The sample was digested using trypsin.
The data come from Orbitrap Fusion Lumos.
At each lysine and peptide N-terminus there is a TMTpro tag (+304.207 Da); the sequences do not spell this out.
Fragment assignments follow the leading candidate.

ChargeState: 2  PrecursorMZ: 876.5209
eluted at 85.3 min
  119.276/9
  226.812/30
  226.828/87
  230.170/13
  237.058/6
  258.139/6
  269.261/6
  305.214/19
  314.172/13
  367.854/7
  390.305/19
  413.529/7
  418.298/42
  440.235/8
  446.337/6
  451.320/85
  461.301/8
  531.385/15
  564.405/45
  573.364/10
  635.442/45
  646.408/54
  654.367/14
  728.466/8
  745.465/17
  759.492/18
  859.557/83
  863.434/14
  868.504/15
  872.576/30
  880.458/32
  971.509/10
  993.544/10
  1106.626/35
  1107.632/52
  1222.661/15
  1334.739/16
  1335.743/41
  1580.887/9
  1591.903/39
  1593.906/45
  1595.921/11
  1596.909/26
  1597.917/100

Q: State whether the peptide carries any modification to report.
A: No, there is none to report.

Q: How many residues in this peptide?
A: 12 residues long.

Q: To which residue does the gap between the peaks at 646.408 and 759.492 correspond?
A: Difference 113.084, in line with leucine or isoleucine (L/I) (residue mass 113.084).

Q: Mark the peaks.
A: 305.214 [intact tag], 390.305 [a(1)], 418.298 [b(1)], 440.235 [y(3)], 531.385 [b(2)], 646.408 [b(3)], 654.367 [y(5)], 759.492 [b(4)], 863.434 [y(7)-NH3], 872.576 [b(5)], 880.458 [y(7)], 993.544 [y(8)], 1106.626 [y(9)], 1334.739 [y(11)]

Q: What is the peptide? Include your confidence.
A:
* ILDIIPETLHQR: 99%